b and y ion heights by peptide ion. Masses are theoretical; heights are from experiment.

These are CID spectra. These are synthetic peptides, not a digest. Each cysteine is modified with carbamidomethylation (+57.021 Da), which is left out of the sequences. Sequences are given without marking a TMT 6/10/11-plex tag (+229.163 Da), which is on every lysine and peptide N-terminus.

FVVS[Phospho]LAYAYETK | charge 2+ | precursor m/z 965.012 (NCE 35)
376.276 / 42.5 [y1]; 377.239 / 59.8 [b1]; 476.307 / 80.5 [b2]; 477.323 / 65.5 [y2]
502.269 / 2.3 [y6++]; 575.375 / 72.4 [b3]; 594.329 / 2.3 [y8++]; 606.366 / 63.2 [y3]
677.828 / 2.3 [y9++]; 727.362 / 6.9 [y10++]; 742.374 / 4.6 [b4]; 769.429 / 73.6 [y4]
776.897 / 26.4 [y11++]; 840.466 / 87.3 [y5]; 855.458 / 11.5 [b5]; 926.495 / 57.5 [b6]
1003.530 / 100.0 [y6]; 1074.567 / 93.1 [y7]; 1089.558 / 31.0 [b7]; 1160.595 / 27.6 [b8]
1187.651 / 83.9 [y8]; 1323.659 / 12.6 [b9]; 1354.649 / 49.4 [y9]; 1452.701 / 13.8 [b10]
1453.718 / 21.8 [y10]; 1552.786 / 11.5 [y11]; 1553.749 / 8.0 [b11]

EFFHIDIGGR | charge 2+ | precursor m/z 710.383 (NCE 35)
289.162 / 2.0 [y3]; 359.213 / 12.0 [b1]; 384.212 / 2.0 [y7++]; 402.246 / 96.0 [y4]
452.250 / 2.0 [b5++]; 506.281 / 12.0 [b2]; 509.763 / 31.0 [b6++]; 517.273 / 7.0 [y5]
531.280 / 1.0 [y9++]; 566.305 / 4.0 [b7++]; 594.816 / 6.0 [b8++]; 623.327 / 5.0 [b9++]
630.357 / 7.0 [y6]; 653.350 / 20.0 [b3]; 767.416 / 12.0 [y7]; 790.409 / 19.0 [b4]
903.493 / 10.0 [b5]; 914.484 / 11.0 [y8]; 1018.520 / 100.0 [b6]; 1061.553 / 16.0 [y9]
1131.604 / 2.0 [b7]; 1245.646 / 4.0 [b9]

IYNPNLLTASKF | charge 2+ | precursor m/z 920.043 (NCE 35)
343.254 / 28.0 [b1]; 504.818 / 1.0 [y7++]; 506.318 / 27.0 [b2]; 523.344 / 10.0 [y2]
610.376 / 21.0 [y3]; 620.361 / 65.0 [b3]; 681.413 / 21.0 [y4]; 717.413 / 7.0 [b4]
748.919 / 1.0 [y11++]; 782.461 / 38.0 [y5]; 831.456 / 16.0 [b5]; 837.503 / 61.0 [b11++]
895.545 / 27.0 [y6]; 944.540 / 21.0 [b6]; 1008.629 / 14.0 [y7]; 1057.624 / 25.0 [b7]
1122.672 / 8.0 [y8]; 1158.672 / 13.0 [b8]; 1219.725 / 100.0 [y9]; 1229.709 / 8.0 [b9]
1316.741 / 8.0 [b10]; 1333.768 / 37.0 [y10]; 1496.831 / 40.0 [y11]

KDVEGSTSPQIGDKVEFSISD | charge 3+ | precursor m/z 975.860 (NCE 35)
351.731 / 23.8 [b2++]; 401.265 / 4.8 [b3++]; 465.787 / 26.2 [b4++]; 494.297 / 7.1 [b5++]
537.813 / 11.9 [b6++]; 568.261 / 2.4 [y5]; 587.428 / 7.1 [b1]; 588.337 / 19.0 [b7++]
631.853 / 40.5 [b8++]; 680.380 / 4.8 [b9++]; 702.455 / 14.3 [b2]; 744.409 / 100.0 [b10++]
796.372 / 2.4 [y7]; 801.523 / 71.4 [b3]; 829.462 / 9.5 [b12++]; 832.441 / 19.0 [y13++]
875.957 / 4.8 [y14++]; 886.975 / 45.2 [b13++]; 930.566 / 14.3 [b4]; 987.588 / 4.8 [b5]
1065.604 / 31.0 [b14++]; 1074.620 / 7.1 [b6]; 1115.138 / 50.0 [b15++]; 1153.630 / 31.0 [y8]
1175.667 / 14.3 [b7]; 1179.660 / 54.8 [b16++]; 1253.194 / 28.6 [b17++]; 1262.699 / 35.7 [b8]
1268.657 / 7.1 [y9]; 1296.710 / 11.9 [b18++]; 1325.679 / 50.0 [y10]; 1353.252 / 4.8 [b19++]
1438.763 / 11.9 [y11]; 1487.811 / 4.8 [b10]; 1600.895 / 4.8 [b11]; 1663.874 / 16.7 [y13]
1750.906 / 2.4 [y14]; 1772.943 / 4.8 [b13]